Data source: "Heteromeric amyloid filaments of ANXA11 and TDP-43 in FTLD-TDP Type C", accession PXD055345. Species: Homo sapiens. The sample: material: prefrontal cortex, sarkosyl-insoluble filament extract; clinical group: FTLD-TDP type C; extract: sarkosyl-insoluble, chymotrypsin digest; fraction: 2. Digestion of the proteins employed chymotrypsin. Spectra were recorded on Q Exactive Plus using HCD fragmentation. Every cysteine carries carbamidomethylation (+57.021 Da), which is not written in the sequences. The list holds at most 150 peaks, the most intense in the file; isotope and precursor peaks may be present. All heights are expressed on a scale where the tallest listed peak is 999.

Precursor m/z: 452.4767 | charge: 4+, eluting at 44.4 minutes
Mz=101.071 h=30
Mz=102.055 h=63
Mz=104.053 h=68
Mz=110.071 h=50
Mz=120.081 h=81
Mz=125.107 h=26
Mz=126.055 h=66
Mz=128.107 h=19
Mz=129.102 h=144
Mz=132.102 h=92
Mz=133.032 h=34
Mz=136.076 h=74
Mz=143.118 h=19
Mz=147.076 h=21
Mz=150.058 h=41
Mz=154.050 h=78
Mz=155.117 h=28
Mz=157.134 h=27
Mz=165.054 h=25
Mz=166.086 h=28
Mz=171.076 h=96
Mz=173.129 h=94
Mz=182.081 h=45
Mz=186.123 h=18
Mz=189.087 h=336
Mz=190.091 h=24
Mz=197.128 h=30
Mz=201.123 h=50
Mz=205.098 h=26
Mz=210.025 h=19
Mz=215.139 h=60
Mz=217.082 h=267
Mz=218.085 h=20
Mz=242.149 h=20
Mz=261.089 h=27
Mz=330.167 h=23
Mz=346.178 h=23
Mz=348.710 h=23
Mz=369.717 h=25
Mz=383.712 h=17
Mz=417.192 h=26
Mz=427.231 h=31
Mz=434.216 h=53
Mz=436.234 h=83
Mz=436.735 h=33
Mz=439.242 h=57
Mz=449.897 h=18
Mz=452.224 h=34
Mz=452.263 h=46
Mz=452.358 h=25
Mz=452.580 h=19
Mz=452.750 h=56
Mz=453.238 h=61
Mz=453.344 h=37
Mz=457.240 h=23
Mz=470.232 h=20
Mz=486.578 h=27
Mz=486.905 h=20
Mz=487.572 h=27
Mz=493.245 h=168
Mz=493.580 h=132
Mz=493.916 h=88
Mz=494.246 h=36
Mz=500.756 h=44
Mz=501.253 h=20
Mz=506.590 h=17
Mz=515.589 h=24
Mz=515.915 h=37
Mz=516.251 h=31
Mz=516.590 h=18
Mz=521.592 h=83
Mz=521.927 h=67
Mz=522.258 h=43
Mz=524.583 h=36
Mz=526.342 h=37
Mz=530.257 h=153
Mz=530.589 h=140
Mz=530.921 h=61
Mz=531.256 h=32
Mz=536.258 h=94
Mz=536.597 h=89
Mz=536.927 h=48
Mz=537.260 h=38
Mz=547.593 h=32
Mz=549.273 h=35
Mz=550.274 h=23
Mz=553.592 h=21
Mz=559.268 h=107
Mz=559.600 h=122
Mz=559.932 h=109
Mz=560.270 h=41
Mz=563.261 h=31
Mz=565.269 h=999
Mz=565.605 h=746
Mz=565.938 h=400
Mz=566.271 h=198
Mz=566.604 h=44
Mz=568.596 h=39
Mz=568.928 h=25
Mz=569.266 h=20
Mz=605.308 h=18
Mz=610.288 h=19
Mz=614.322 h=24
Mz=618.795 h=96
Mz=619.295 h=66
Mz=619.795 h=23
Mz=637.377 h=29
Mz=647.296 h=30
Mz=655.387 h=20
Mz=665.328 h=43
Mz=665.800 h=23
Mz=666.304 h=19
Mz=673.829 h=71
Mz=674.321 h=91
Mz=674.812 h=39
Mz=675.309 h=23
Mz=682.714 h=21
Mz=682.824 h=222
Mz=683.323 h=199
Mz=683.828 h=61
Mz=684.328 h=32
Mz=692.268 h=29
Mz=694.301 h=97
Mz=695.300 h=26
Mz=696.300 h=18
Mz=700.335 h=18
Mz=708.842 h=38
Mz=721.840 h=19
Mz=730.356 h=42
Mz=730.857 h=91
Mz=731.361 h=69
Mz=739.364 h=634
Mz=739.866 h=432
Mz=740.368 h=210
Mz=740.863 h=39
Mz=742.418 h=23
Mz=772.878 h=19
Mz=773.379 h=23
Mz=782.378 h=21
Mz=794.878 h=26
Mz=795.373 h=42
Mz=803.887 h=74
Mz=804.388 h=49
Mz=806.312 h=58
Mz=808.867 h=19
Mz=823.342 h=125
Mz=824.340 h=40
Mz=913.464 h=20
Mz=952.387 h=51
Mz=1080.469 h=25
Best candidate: LSELQRKEEEMRQM
Confidence in the match: confident
Mods: none
Formula: C73H127N23O26S2
Error: +0.7 ppm
Matched intensity: 64%
Bonds covered: 11 of 13
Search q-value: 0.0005
Protein: Septin-8 (SEPTIN8, Q92599)
Position in protein: 334-347
Species: Homo sapiens
Order not fixed by the main ion series: E10-M11, R12-Q13
Annotation:
101.07: Q immonium
102.06: E immonium
104.05: M immonium
150.06: y1
173.13: a2
189.09: internal SE-28
190.09: internal SE-28 M+1
201.12: b2
217.08: internal SE
218.09: internal SE M+1
242.15: internal LQ
261.09: y2-17
330.17: b3
417.19: y3-17
434.22: y3
493.25: y11(3+)
493.58: y11(3+) M+1
493.92: y11(3+) M+2
494.25: y11(3+) M+3
526.34: internal LQRK
536.26: y12(3+)
536.60: y12(3+) M+1
536.93: y12(3+) M+2
537.26: y12(3+) M+3
565.27: y13(3+)
565.61: y13(3+) M+1
565.94: y13(3+) M+2
566.27: y13(3+) M+3
610.29: y9-17(2+)
618.80: y9(2+)
619.30: y9(2+) M+1
619.80: y9(2+) M+2
682.82: y10(2+)
683.32: y10(2+) M+1
683.83: y10(2+) M+2
684.33: y10(2+) M+3
694.30: y5
695.30: y5 M+1
696.30: y5 M+2
730.36: y11-18(2+)
730.86: y11-17(2+)
731.36: y11-17(2+) M+1
739.36: y11(2+)
739.87: y11(2+) M+1
740.37: y11(2+) M+2
740.86: y11(2+) M+3
794.88: y12-18(2+)
795.37: y12-17(2+)
803.89: y12(2+)
804.39: y12(2+) M+1
806.31: y6-17
823.34: y6
824.34: y6 M+1
952.39: y7
1080.47: y8